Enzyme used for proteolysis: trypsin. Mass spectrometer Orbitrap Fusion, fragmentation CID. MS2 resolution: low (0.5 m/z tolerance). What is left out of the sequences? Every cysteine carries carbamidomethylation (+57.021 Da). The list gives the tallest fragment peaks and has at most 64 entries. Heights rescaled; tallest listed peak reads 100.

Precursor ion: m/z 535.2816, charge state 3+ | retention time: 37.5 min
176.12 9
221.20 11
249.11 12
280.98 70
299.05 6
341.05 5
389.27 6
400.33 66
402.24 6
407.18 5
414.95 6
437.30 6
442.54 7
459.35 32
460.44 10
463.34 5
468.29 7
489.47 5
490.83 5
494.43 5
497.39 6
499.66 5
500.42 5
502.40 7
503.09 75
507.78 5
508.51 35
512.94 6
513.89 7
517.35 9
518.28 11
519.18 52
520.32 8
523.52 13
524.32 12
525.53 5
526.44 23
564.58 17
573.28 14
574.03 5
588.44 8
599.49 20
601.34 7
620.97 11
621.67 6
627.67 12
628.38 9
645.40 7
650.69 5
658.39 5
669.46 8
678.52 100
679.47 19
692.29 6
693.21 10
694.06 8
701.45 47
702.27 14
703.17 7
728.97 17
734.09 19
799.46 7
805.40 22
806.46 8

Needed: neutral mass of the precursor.
1602.823 Da; that is (m/z − 1.00728) times 3.

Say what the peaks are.
221.20: a2
249.11: b2
400.33: y8++
402.24: y3
459.35: y4
460.44: y4 13C
508.51: b10++
564.58: y11++ or b11-H2O++
573.28: b11++
620.97: y12++
628.38: y6-NH3
645.40: y6
658.39: b13++
678.52: y13++
728.97: y14++
799.46: y8
805.40: b7
806.46: b7 13C

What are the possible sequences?
FTDIKEAPGGEGLNR (prob. 0.99)

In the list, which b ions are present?
b2, b7, b10, b11 and b13.

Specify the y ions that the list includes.
y3, y4, y6, y8, y12, y13 and y14.

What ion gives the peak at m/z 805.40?
That peak, m/z 805.40, is b7: the first 7 residues (FTDIKEA), charge 1+.